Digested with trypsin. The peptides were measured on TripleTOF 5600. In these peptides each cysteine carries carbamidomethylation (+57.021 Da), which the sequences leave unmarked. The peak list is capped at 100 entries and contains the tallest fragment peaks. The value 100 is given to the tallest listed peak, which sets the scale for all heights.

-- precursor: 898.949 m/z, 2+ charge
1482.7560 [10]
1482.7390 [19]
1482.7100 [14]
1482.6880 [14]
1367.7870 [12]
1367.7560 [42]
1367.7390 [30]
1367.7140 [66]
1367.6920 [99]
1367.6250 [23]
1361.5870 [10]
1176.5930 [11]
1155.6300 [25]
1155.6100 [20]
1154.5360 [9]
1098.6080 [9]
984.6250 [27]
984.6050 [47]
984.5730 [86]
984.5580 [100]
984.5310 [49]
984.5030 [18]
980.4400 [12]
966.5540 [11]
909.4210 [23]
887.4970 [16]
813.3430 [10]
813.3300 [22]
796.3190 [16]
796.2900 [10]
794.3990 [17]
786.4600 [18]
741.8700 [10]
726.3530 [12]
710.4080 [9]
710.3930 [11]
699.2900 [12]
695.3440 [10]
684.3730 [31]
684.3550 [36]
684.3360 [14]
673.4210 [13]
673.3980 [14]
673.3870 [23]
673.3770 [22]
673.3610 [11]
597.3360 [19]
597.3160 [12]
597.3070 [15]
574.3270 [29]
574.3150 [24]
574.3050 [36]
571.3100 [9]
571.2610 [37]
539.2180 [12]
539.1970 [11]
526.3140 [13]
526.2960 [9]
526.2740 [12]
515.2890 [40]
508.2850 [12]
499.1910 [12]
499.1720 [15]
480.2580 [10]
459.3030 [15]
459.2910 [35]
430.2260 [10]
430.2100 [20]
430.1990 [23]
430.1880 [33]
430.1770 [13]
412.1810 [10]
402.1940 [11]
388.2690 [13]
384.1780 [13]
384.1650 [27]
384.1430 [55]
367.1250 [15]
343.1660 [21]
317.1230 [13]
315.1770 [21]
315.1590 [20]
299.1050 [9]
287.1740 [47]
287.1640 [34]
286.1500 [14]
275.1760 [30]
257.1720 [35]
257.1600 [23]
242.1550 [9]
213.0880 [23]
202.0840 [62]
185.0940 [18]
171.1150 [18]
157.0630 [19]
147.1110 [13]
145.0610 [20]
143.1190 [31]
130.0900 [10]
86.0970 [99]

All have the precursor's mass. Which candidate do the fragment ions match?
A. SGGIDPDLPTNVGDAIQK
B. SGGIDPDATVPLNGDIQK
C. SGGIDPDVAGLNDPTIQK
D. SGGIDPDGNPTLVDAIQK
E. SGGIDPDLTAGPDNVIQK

Option D. b and y ions matched to peaks: 12 for A, 10 for B, 10 for C, 18 for D and 10 for E.

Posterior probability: 0.99
Fragment annotation: {"86.10": "imm. L/I", "145.06": "b2", "147.11": "y1", "202.08": "b3", "257.16": "y2-H2O", "275.18": "y2", "402.19": "a5", "412.18": "b5-H2O", "430.19": "b5", "459.29": "y4", "574.32": "y5", "673.39": "y6", "684.36": "y13²⁺", "699.29": "b8", "741.87": "y14²⁺", "786.46": "y7", "796.32": "b9-NH3", "813.34": "b9", "966.55": "y9-H2O", "984.57": "y9", "1098.61": "y10", "1155.63": "y11", "1367.71": "y13", "1482.74": "y14"}